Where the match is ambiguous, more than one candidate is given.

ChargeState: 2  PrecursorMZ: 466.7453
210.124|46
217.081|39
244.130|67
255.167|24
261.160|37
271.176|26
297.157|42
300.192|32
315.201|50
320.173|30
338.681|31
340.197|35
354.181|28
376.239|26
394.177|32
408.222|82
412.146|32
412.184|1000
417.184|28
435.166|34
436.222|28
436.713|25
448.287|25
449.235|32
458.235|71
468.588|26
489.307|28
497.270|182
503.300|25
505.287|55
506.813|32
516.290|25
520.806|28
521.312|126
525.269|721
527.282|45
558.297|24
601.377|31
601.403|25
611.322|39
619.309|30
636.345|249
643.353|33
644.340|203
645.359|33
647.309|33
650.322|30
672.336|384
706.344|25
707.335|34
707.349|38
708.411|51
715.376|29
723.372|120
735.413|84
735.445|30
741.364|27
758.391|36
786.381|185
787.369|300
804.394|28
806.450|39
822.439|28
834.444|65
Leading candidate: none found
Observed mass: 931.476 Da

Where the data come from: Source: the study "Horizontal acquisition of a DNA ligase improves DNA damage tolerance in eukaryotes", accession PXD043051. The sample analysed here came from Adineta vaga. Recorded for this sample: material: whole animal soluble protein extract. Cleaved with trypsin. Instrument = timsTOF Pro.